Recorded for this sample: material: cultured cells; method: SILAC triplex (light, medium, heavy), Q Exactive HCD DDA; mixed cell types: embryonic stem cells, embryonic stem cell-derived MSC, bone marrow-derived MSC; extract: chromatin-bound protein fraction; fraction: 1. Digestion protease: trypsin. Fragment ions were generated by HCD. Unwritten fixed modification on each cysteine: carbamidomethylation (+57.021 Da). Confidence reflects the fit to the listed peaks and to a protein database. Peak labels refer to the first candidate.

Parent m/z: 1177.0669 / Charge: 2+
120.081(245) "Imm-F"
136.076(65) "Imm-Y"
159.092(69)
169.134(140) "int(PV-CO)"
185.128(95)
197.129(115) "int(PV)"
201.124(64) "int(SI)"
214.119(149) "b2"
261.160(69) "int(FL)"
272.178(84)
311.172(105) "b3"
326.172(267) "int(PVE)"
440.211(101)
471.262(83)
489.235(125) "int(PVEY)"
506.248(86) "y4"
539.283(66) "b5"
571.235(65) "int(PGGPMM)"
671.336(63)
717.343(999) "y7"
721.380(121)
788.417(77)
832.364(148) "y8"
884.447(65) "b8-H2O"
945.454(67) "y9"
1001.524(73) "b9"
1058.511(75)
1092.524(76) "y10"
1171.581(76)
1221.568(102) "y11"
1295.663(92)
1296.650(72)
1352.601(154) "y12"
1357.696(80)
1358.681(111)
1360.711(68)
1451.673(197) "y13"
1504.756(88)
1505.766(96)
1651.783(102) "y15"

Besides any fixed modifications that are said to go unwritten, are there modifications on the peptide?
No, none.

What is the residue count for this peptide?
Number of residues: 21.

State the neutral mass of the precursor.
Using (m/z − 1.00728) × 2, the mass is 2352.119 Da.

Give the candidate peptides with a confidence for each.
{"VNPVEYSIVMEFLDPGGPMMK": 0.99}

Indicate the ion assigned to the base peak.
The m/z 717.343 peak is y7, meaning the last 7 residues (PGGPMMK), charge 1+.

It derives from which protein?
Sphingomyelin phosphodiesterase 4 (SMPD4, Q9NXE4), residues 114 to 134.